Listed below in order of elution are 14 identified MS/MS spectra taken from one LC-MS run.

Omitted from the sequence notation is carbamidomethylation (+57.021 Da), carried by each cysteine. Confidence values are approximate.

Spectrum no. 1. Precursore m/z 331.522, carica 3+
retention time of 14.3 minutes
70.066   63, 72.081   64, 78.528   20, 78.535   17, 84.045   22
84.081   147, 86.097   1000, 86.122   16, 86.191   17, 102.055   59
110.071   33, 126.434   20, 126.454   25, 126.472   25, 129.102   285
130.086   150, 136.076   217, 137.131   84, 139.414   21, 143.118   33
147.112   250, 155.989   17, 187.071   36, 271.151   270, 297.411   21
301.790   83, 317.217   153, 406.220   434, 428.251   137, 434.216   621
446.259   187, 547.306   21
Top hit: RNYIEGIK
Confidence: 0.99
Lower-ranked matches: -
Mods: none
Protein match: Peptidase M20 dimerisation domain-containing protein (SMACR_06937, A0A8S8ZS56)
Assigned peaks: 147.112 (y1), 317.217 (y3), 446.259 (y4), 271.151 (b2), 434.216 (b3), 547.306 (b4), 129.102 (y1-H2O), 130.086 (y1-NH3), 428.251 (y4-H2O), 406.220 (a3), 187.071 (internal-EG), 84.045 (E-H2O immonium), 84.081 (K-NH3 immonium), 86.097 (L/I immonium), 102.055 (E immonium), 136.076 (Y immonium)

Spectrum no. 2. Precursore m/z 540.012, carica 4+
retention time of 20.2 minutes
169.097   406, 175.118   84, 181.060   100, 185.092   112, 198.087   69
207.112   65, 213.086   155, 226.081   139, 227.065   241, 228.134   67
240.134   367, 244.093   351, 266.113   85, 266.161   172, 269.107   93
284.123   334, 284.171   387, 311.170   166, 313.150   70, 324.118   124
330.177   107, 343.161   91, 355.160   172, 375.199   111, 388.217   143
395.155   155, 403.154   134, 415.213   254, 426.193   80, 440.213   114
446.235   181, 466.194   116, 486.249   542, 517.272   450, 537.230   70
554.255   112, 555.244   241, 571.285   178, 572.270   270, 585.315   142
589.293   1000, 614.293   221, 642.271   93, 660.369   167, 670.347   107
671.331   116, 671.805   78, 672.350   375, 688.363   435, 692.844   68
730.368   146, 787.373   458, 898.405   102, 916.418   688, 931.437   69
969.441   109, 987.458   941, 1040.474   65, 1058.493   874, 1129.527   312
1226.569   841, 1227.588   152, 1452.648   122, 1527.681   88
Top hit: SNKTSAVQDPAAAEDSVAMHK
Confidence: 0.99
Lower-ranked matches: -
Mods: none
Protein match: Methyltransferase (SMACR_06901, A0A8S8ZZQ8)
Assigned peaks: 284.171 (y2), 415.213 (y3), 486.249 (y4), 585.315 (y5), 672.350 (y6), 787.373 (y7), 916.418 (y8), 987.458 (y9), 1058.493 (y10), 1129.527 (y11), 1226.569 (y12), 330.177 (b3), 589.293 (b6), 688.363 (b7), 931.437 (b9), 266.161 (y2-H2O), 898.405 (y8-H2O), 969.441 (y9-H2O), 1040.474 (y10-H2O), 1452.648 (y14-NH3), 313.150 (b3-NH3), 207.112 (b4-H2O^2+), 571.285 (b6-H2O), 572.270 (b6-NH3), 670.347 (b7-H2O), 671.331 (b7-NH3), 660.369 (a7), 169.097 (internal-PA), 185.092 (internal-DP-CO), 213.086 (internal-DP), 228.134 (internal-VQ), 240.134 (internal-PAA), 244.093 (internal-QD), 269.107 (internal-MH), 284.123 (internal-DPA), 311.170 (internal-PAAA), 343.161 (internal-VQD), 355.160 (internal-DPAA), 388.217 (internal-KTSA), 440.213 (internal-VQDP), 555.244 (internal-PAAAED)

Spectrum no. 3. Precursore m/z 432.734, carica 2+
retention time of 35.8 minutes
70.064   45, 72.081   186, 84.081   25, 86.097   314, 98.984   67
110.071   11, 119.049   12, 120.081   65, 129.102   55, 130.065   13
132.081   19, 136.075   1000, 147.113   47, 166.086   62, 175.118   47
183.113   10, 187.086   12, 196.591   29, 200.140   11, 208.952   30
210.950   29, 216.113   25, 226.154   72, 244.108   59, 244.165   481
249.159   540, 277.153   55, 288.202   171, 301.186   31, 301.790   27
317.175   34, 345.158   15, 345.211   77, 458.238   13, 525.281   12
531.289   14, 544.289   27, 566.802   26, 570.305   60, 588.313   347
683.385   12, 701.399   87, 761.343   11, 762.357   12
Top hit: YLGWTPK
Confidence: 0.99
Lower-ranked matches: -
Mods: none
Assigned peaks: 147.113 (y1), 244.165 (y2), 345.211 (y3), 531.289 (y4), 588.313 (y5), 701.399 (y6), 277.153 (b2), 129.102 (y1-H2O), 226.154 (y2-H2O), 570.305 (y5-H2O), 683.385 (y6-H2O), 249.159 (a2), 216.113 (internal-GW-CO), 244.108 (internal-GW), 345.158 (internal-GWT), 458.238 (internal-LGWT), 70.064 (P immonium), 84.081 (K-NH3 immonium), 86.097 (L/I immonium), 136.075 (Y immonium)

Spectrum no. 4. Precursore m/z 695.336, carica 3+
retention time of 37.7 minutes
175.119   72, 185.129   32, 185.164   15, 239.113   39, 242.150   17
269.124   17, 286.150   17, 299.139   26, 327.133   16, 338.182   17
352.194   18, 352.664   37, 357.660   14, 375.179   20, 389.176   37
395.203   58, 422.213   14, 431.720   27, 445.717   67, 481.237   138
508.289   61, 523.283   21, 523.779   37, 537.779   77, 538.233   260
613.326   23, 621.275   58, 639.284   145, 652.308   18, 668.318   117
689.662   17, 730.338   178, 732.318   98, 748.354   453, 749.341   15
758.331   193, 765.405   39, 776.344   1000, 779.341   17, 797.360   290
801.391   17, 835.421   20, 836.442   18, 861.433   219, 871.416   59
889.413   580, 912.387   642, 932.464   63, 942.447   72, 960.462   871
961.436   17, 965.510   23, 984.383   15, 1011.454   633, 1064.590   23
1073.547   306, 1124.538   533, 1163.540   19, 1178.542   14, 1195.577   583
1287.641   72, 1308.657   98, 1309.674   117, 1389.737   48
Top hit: ERHDTHLALVDECLGYR
Confidence: 0.99
Lower-ranked matches: -
Mods: only the fixed ones
Protein match: AB hydrolase-1 domain-containing protein (SMACR_09322, A0A8S8ZMF7)
Assigned peaks: 175.119 (y1), 338.182 (y2), 395.203 (y3), 508.289 (y4), 668.318 (y5), 797.360 (y6), 912.387 (y7), 1011.454 (y8), 1124.538 (y9), 1195.577 (y10), 1308.657 (y11), 286.150 (b2), 538.233 (b4), 639.284 (b5), 776.344 (b6), 960.462 (b8), 1073.547 (b9), 1287.641 (b11), 1178.542 (y10-NH3), 269.124 (b2-NH3), 621.275 (b5-H2O), 758.331 (b6-H2O), 871.416 (b7-H2O), 942.447 (b8-H2O), 932.464 (a8), 689.662 (parent-NH3^3+), 185.129 (internal-LA), 239.113 (internal-TH), 352.194 (internal-THL)

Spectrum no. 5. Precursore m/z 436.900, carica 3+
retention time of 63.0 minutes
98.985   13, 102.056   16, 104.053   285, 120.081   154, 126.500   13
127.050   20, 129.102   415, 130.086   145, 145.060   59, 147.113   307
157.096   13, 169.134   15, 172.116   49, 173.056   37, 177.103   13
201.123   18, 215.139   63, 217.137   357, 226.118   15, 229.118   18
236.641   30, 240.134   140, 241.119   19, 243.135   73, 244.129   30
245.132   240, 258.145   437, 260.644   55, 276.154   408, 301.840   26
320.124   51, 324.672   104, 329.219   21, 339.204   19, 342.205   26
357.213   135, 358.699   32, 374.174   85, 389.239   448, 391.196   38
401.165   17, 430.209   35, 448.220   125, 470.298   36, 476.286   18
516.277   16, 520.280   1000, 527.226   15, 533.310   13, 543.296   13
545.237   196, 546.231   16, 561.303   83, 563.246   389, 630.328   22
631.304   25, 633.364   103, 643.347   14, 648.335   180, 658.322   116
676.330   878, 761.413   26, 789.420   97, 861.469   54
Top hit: DGFKDLIMLEK
Confidence: 0.99
Lower-ranked matches: -
Mods: none
Protein match: Dihydrodipicolinate synthetase (SMACR_07903, A0A8S8ZN77)
Assigned peaks: 147.113 (y1), 276.154 (y2), 389.239 (y3), 520.280 (y4), 260.644 (y4^2+), 633.364 (y5), 861.469 (y7), 173.056 (b2), 320.124 (b3), 448.220 (b4), 563.246 (b5), 676.330 (b6), 789.420 (b7), 129.102 (y1-H2O), 130.086 (y1-NH3), 258.145 (y2-H2O), 430.209 (b4-H2O), 545.237 (b5-H2O), 658.322 (b6-H2O), 145.060 (a2), 648.335 (a6), 201.123 (internal-DL-CO), 215.139 (internal-LE-CO), 217.137 (internal-IM-CO), 229.118 (internal-DL), 243.135 (internal-LE), 244.129 (internal-KD), 245.132 (internal-IM), 342.205 (internal-DLI), 357.213 (internal-KDL), 374.174 (internal-MLE), 391.196 (internal-FKD), 470.298 (internal-KDLI), 102.056 (E immonium), 104.053 (M immonium), 120.081 (F immonium)

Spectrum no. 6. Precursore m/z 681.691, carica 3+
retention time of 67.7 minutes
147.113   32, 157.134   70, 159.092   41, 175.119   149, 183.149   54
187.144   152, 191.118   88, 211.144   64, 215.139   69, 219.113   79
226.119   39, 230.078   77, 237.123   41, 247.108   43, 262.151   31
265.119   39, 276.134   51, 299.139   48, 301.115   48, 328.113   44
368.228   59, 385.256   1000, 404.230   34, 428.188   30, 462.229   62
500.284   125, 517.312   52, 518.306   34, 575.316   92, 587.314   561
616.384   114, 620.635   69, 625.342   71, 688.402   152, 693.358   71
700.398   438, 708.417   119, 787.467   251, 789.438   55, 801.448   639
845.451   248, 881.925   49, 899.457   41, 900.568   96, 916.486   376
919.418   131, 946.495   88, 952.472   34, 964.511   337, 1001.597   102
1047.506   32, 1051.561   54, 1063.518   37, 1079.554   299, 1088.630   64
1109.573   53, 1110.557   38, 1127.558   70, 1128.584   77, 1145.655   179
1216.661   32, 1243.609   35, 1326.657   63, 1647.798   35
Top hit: KFQLVNDAYYTLSDPLR
Confidence: 0.99
Lower-ranked matches: -
Mods: none
Protein match: J domain-containing protein (SMACR_05979, A0A8S8ZX91)
Assigned peaks: 175.119 (y1), 385.256 (y3), 500.284 (y4), 587.314 (y5), 700.398 (y6), 801.448 (y7), 964.511 (y8), 1127.558 (y9), 404.230 (b3), 517.312 (b4), 616.384 (b5), 845.451 (b7), 916.486 (b8), 1079.554 (b9), 368.228 (y3-NH3), 946.495 (y8-H2O), 1109.573 (y9-H2O), 1110.557 (y9-NH3), 899.457 (b8-NH3), 1051.561 (a9), 183.149 (internal-PL-CO), 187.144 (internal-TL-CO), 211.144 (internal-PL), 215.139 (internal-TL), 230.078 (internal-ND), 237.123 (internal-YT-CO), 247.108 (internal-YT-H2O), 265.119 (internal-YT), 276.134 (internal-FQ), 301.115 (internal-NDA)

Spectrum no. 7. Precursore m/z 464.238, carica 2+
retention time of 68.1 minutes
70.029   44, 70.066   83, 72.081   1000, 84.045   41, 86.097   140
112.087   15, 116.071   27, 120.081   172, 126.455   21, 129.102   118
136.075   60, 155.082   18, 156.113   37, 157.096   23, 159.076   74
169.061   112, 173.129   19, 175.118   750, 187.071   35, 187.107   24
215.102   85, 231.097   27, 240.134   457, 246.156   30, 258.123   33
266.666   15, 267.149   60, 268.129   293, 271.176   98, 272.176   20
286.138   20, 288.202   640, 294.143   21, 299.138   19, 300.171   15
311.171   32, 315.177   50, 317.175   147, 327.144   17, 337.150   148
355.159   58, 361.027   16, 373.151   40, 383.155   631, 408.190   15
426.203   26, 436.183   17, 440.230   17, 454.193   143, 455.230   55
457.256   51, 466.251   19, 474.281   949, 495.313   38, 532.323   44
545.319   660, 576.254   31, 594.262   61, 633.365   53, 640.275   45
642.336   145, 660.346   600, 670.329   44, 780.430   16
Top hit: (-17.03)-QGVDAWLR
Confidence: 0.99
Lower-ranked matches: -
Mods: cyclisation to pyroglutamate on the N-terminus
Protein match: Uncharacterized protein (SMACR_01567, A0A8S9A1I9)
Assigned peaks: 175.118 (y1), 288.202 (y2), 474.281 (y3), 545.319 (y4), 660.346 (y5), 169.061 (b2), 268.129 (b3), 383.155 (b4), 454.193 (b5), 640.275 (b6), 271.176 (y2-NH3), 457.256 (y3-NH3), 642.336 (y5-H2O), 436.183 (b5-H2O), 84.045 (a1), 240.134 (a3), 355.159 (a4), 455.230 (parent-H2O^2+), 129.102 (internal-GV-CO), 157.096 (internal-GV), 159.076 (internal-DA-CO), 187.071 (internal-DA), 187.107 (internal-VD-CO), 215.102 (internal-VD), 258.123 (internal-AW), 272.176 (internal-WL-CO), 286.138 (internal-VDA), 300.171 (internal-WL), 373.151 (internal-DAW), 72.081 (V immonium), 86.097 (L/I immonium), 112.087 (R-NH3 immonium)

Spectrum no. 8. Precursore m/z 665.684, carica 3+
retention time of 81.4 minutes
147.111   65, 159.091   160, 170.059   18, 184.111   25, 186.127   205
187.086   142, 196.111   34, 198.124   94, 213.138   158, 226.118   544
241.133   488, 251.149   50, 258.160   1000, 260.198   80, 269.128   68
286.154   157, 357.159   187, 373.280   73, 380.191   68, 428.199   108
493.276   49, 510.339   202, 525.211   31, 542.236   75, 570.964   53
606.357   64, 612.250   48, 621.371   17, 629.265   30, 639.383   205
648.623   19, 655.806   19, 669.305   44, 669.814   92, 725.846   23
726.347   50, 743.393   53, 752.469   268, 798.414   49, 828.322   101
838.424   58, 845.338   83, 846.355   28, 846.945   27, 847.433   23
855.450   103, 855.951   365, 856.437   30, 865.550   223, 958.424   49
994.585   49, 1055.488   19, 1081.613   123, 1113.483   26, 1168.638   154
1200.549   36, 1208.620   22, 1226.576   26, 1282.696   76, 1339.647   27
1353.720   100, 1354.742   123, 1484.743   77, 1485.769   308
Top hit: WVPQMANSSEILEHLLK
Confidence: 0.99
Lower-ranked matches: -
Mods: none
Protein match: hydroxymethylglutaryl-CoA lyase (SMACR_04155, A0A8S8ZMD5)
Assigned peaks: 147.111 (y1), 260.198 (y2), 373.280 (y3), 510.339 (y4), 639.383 (y5), 752.469 (y6), 865.550 (y7), 994.585 (y8), 1081.613 (y9), 1168.638 (y10), 1282.696 (y11), 1353.720 (y12), 855.450 (y15^2+), 286.154 (b2), 621.371 (y5-H2O), 798.414 (y14-NH3^2+), 846.945 (y15-NH3^2+), 1113.483 (b10-NH3), 1339.647 (b12-NH3), 258.160 (a2), 198.124 (internal-PQ-CO), 226.118 (internal-PQ), 251.149 (internal-HL), 357.159 (internal-PQM), 380.191 (internal-LEH), 493.276 (internal-ILEH), 542.236 (internal-PQMAN), 629.265 (internal-PQMANS), 159.091 (W immonium)

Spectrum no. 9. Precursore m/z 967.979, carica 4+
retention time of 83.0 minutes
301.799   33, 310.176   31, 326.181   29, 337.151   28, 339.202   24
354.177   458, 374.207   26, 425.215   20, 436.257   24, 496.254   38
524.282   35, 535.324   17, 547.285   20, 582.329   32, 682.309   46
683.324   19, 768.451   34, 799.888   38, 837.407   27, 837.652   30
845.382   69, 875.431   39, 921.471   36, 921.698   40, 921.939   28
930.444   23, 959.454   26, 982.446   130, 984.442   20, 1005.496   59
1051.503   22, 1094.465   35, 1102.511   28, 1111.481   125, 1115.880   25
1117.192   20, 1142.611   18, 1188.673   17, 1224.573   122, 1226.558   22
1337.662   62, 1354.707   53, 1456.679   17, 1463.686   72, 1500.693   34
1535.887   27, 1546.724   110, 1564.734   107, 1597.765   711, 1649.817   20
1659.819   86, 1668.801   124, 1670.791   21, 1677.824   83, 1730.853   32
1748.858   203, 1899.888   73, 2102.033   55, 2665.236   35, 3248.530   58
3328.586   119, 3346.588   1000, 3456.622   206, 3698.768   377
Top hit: AVPQQPPLQVFGEHTGNGETLAPYIIEHYGEWYK
Confidence: 0.90
Lower-ranked matches: -
Mods: none
Protein match: Tetrapyrrole biosynthesis uroporphyrinogen III synthase domain-containing protein (SMACR_03490, A0A8S8ZJ85)
Assigned peaks: 310.176 (y2), 496.254 (y3), 682.309 (y5), 845.382 (y6), 982.446 (y7), 1111.481 (y8), 1224.573 (y9), 1337.662 (y10), 1500.693 (y11), 1597.765 (y12), 1668.801 (y13), 3248.530 (y28), 1115.880 (y29^3+), 3698.768 (y32), 524.282 (b5), 1094.465 (y8-NH3), 3328.586 (y29-NH3), 3456.622 (y30-NH3), 339.202 (internal-PLQ), 354.177 (internal-PQQ), 374.207 (internal-PYI), 436.257 (internal-QPPL), 535.324 (internal-PPLQV)

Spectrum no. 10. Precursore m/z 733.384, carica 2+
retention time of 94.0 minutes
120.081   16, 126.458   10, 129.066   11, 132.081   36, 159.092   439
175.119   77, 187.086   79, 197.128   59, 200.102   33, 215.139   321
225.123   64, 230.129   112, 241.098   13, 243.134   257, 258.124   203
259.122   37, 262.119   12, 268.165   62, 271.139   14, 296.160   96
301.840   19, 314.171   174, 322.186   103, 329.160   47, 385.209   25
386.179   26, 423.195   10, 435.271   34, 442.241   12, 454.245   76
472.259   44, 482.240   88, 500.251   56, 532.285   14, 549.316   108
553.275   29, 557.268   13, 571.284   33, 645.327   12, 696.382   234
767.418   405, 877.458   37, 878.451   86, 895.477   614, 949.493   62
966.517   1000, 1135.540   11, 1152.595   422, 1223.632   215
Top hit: ELAWAQAFNIFR
Confidence: 0.99
Lower-ranked matches: -
Mods: none
Protein match: Aminoglycoside phosphotransferase domain-containing protein (SMACR_00446, A0A8S8ZSL1)
Assigned peaks: 175.119 (y1), 322.186 (y2), 435.271 (y3), 549.316 (y4), 696.382 (y5), 767.418 (y6), 895.477 (y7), 966.517 (y8), 1152.595 (y9), 1223.632 (y10), 243.134 (b2), 314.171 (b3), 500.251 (b4), 571.284 (b5), 532.285 (y4-NH3), 878.451 (y7-NH3), 949.493 (y8-NH3), 225.123 (b2-H2O), 296.160 (b3-H2O), 482.240 (b4-H2O), 553.275 (b5-H2O), 215.139 (a2), 200.102 (internal-AQ), 230.129 (internal-AW-CO), 258.124 (internal-AW), 262.119 (internal-FN), 271.139 (internal-AQA), 329.160 (internal-AWA), 386.179 (internal-WAQ), 442.241 (internal-LAWA), 120.081 (F immonium), 159.092 (W immonium)

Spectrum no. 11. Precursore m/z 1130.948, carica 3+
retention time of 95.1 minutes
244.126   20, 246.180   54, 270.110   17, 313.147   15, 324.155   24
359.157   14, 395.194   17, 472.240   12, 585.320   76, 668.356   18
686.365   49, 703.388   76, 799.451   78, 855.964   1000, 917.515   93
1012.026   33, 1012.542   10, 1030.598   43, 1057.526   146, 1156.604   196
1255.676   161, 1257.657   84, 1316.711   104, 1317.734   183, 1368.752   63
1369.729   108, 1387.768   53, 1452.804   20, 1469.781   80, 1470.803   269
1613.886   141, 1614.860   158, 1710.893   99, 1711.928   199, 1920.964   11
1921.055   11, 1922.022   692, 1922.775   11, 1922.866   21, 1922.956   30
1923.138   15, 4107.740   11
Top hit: KDDIITIEEVVLTPNPPEAGQTLTIEASGIVK
Confidence: 0.99
Lower-ranked matches: -
Mods: none
Protein match: Phosphatidylglycerol/phosphatidylinositol transfer protein (SMACR_01756, A0A8S9A4E4)
Assigned peaks: 246.180 (y2), 703.388 (y7), 917.515 (y9), 1030.598 (y10), 1316.711 (y13), 1387.768 (y14), 1613.886 (y16), 1710.893 (y17), 855.964 (y17^2+), 1922.022 (y19), 1012.026 (y20^2+), 244.126 (b2), 359.157 (b3), 472.240 (b4), 585.320 (b5), 686.365 (b6), 799.451 (b7), 1057.526 (b9), 1156.604 (b10), 1255.676 (b11), 1368.752 (b12), 1469.781 (b13), 668.356 (b6-H2O), 1452.804 (b13-NH3), 313.147 (internal-TPN), 324.155 (internal-PPE)

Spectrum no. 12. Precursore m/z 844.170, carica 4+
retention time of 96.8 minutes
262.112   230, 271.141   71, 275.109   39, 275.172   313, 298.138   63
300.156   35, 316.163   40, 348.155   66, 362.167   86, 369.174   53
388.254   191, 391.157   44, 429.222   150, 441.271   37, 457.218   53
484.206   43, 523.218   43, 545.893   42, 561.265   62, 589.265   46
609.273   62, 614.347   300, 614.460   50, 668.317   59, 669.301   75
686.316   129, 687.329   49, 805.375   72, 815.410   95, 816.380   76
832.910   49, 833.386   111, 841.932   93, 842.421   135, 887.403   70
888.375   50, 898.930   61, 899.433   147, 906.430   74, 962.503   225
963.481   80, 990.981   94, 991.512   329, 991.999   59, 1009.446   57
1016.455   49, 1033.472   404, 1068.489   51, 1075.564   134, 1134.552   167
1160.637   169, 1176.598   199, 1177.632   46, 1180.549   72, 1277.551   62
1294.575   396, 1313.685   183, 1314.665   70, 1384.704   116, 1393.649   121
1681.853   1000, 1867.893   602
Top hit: VGNWTQFAEFNVLADPEAAHTIFSNPELAGK
Confidence: 0.99
Lower-ranked matches: -
Mods: none
Protein match: Inosine/uridine-preferring nucleoside hydrolase domain-containing protein (SMACR_04953, A0A8S9A497)
Assigned peaks: 275.172 (y3), 388.254 (y4), 614.347 (y6), 815.410 (y8), 962.503 (y9), 1075.564 (y10), 1313.685 (y12), 1384.704 (y13), 1681.853 (y16), 898.930 (y17^2+), 1867.893 (y18), 271.141 (b3), 457.218 (b4), 686.316 (b6), 833.386 (b7), 1033.472 (b9), 1180.549 (b10), 1294.575 (b11), 1393.649 (b12), 832.910 (y16-NH3^2+), 668.317 (b6-H2O), 669.301 (b6-NH3), 816.380 (b7-NH3), 887.403 (b8-NH3), 1016.455 (b9-NH3), 1277.551 (b11-NH3), 429.222 (a4), 298.138 (internal-PEA), 300.156 (internal-LAD), 348.155 (internal-FAE), 369.174 (internal-PEAA), 391.157 (internal-EFN)

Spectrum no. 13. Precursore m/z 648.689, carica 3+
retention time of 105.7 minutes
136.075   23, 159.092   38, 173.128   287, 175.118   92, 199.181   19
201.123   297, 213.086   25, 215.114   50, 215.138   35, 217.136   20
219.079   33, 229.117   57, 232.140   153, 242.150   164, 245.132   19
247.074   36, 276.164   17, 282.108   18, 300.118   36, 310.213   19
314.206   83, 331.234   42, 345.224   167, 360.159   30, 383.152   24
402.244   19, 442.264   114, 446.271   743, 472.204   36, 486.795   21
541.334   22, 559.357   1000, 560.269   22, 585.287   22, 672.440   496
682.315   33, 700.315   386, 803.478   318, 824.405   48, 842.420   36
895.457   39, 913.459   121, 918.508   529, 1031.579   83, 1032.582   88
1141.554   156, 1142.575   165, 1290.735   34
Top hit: TVLQPDSTALDMLLTLGR
Confidence: 0.99
Lower-ranked matches: -
Mods: none
Protein match: Importin N-terminal domain-containing protein (SMACR_04697, A0A8S8ZN91)
Assigned peaks: 175.118 (y1), 232.140 (y2), 345.224 (y3), 446.271 (y4), 559.357 (y5), 672.440 (y6), 803.478 (y7), 402.244 (y7^2+), 918.508 (y8), 1031.579 (y9), 201.123 (b2), 314.206 (b3), 442.264 (b4), 842.420 (b8), 913.459 (b9), 1141.554 (b11), 215.114 (y2-NH3), 824.405 (b8-H2O), 895.457 (b9-H2O), 173.128 (a2), 213.086 (internal-PD), 215.138 (internal-LT), 217.136 (internal-ML-CO), 219.079 (internal-DM-CO), 229.117 (internal-LD), 242.150 (internal-LQ), 245.132 (internal-ML), 247.074 (internal-DM), 282.108 (internal-PDS-H2O), 300.118 (internal-PDS), 360.159 (internal-LDM), 472.204 (internal-PDSTA), 585.287 (internal-PDSTAL), 1032.582 (y9 13C)

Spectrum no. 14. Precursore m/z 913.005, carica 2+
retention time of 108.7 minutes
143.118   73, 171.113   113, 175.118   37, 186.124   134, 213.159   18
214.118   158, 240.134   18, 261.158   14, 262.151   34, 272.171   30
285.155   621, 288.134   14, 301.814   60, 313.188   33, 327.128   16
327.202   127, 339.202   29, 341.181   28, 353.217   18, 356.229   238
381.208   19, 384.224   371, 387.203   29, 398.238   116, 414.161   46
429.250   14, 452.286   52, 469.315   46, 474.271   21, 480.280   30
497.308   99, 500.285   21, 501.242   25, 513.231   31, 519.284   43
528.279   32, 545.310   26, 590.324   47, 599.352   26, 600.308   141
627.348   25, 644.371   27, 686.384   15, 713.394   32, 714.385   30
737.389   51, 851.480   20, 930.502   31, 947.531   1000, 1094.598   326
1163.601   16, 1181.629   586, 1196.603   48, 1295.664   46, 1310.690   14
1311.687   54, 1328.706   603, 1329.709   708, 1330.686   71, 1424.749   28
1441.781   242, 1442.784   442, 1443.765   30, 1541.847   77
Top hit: AVNVLFSFPLFASAVSR
Confidence: 0.99
Lower-ranked matches: -
Mods: none
Protein match: D-serine dehydratase-like domain-containing protein (SMACR_05804, A0A8S8ZMR6)
Assigned peaks: 175.118 (y1), 262.151 (y2), 519.284 (y5), 590.324 (y6), 737.389 (y7), 947.531 (y9), 474.271 (y9^2+), 1094.598 (y10), 1181.629 (y11), 1328.706 (y12), 1441.781 (y13), 171.113 (b2), 285.155 (b3), 384.224 (b4), 497.308 (b5), 644.371 (b6), 930.502 (y9-NH3), 1310.690 (y12-H2O), 1424.749 (y13-NH3), 480.280 (b5-NH3), 627.348 (b6-NH3), 713.394 (b7-H2O), 714.385 (b7-NH3), 143.118 (a2), 356.229 (a4), 469.315 (a5), 186.124 (internal-VN-CO), 213.159 (internal-VL), 214.118 (internal-VN), 261.158 (internal-LF), 313.188 (internal-VNV), 327.202 (internal-NVL), 429.250 (internal-PLFA), 1329.709 (y12 13C)

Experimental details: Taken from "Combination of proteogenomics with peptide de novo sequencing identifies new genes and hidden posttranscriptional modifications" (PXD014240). Sample origin: Sordaria macrospora. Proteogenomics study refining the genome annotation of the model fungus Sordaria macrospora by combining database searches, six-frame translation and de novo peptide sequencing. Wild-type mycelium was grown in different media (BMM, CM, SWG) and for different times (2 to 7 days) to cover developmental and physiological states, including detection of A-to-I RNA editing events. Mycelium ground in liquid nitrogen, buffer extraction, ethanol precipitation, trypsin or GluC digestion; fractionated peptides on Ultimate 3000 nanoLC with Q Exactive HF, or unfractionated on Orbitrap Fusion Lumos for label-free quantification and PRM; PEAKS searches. Recorded for this sample: strain: R19027 (wild type); genotype: wild type; genome: PRJNA391581; material: mycelium; time: 7 days; medium: BMM liquid medium; method: trypsin digestion, pH 8. Digestion: trypsin.